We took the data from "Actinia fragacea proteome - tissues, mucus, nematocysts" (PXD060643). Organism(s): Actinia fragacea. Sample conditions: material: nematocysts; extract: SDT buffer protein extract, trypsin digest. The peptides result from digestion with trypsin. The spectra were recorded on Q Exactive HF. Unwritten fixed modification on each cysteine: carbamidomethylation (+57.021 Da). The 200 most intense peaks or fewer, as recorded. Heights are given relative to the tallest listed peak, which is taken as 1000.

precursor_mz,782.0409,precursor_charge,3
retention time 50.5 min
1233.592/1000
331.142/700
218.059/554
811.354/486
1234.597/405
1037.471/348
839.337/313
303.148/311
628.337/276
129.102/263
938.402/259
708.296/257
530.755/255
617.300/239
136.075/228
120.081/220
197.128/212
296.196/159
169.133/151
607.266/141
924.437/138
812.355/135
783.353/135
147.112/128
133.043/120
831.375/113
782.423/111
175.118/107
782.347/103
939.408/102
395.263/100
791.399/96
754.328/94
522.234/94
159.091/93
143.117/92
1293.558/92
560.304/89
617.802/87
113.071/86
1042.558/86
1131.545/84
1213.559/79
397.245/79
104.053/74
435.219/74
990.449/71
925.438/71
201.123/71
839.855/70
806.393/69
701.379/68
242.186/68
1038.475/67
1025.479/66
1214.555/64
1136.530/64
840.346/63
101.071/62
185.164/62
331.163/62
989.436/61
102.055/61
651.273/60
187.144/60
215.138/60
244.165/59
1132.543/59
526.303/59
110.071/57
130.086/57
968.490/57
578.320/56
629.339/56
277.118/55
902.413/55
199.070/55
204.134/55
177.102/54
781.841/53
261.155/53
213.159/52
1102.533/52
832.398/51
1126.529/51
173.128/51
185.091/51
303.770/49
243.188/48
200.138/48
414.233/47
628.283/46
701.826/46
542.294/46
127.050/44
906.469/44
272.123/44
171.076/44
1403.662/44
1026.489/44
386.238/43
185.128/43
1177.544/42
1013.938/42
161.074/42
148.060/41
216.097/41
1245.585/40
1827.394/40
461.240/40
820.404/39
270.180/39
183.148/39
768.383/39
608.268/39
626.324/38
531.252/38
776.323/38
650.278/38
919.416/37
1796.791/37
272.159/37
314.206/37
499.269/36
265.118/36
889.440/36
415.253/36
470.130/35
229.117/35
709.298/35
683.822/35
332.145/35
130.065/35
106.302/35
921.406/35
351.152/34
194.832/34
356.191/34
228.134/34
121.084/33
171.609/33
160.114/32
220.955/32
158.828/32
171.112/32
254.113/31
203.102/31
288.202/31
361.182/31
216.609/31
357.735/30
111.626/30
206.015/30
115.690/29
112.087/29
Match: KADVSSLMGNGASTTIGFGDSSNK, probability 0.99
Elemental formula: C96H158N28O38S
Precursor error: -0.2 ppm
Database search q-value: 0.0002
Precursor neutral mass: 2343.101 Da
Stretches of unproven order: K1-A2, D3-V4, S5-L7, M8-G9, N10-G11, G19-D20
Annotated peaks: 104.053 immonium M, 120.081 immonium F, 121.084 immonium F M+1, 129.102 y1-H2O, 130.086 y1-NH3, 147.112 y1, 200.138 b2, 216.097 int(GAS), 261.155 y2, 272.159 int(TIG), 331.163 y3-NH3, 386.238 a4, 414.233 b4, 435.219 y4, 530.755 b11²⁺, 531.252 b11²⁺ M+1, 607.266 y6, 608.268 y6 M+1, 701.379 b7, 701.826 b15-H2O²⁺, 754.328 y7, 811.354 y8, 812.355 y8 M+1, 889.440 b9, 924.437 y9, 925.438 y9 M+1, 990.449 b21-NH3²⁺, 1025.479 y10, 1026.489 y10 M+1, 1126.529 y11, 1131.545 b12, 1132.543 b12 M+1, 1213.559 y12, 1214.555 y12 M+1